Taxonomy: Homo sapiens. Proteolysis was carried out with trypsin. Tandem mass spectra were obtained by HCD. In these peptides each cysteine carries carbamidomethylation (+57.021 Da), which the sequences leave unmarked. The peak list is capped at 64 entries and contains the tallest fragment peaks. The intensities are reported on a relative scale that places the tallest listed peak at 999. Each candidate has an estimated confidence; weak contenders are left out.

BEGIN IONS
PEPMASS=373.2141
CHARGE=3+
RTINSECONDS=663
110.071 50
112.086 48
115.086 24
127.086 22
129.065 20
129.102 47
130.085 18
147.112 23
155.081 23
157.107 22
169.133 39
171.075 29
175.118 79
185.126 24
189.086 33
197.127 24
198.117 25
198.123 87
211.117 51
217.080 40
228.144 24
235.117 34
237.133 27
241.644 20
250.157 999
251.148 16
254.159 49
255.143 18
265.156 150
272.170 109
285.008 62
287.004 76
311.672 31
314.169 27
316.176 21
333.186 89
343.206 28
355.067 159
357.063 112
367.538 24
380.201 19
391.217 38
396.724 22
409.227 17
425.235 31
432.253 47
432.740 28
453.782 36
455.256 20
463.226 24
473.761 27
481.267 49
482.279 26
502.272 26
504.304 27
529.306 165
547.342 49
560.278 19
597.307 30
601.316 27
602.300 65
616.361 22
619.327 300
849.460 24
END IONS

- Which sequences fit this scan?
  RPHLDARPR
Certainty: secure

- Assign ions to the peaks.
    110.071 imm. H
  112.086 imm. R-17
  157.107 y1-18
  175.118 y1
  228.144 int. AR
  235.117 int. PH
  237.133 b2-17
  241.644 y4-17^2+
  250.157 y4^2+
  251.148 int. HL
  254.159 b2
  255.143 y2-17
  272.170 y2
  367.538 precursor-17^3+
  391.217 b3
  432.740 y7^2+
  463.226 int. PHLD
  481.267 y8^2+
  482.279 y4-17
  504.304 b4
  597.307 y5-17
  601.316 b5-18
  602.300 b5-17
  619.327 b5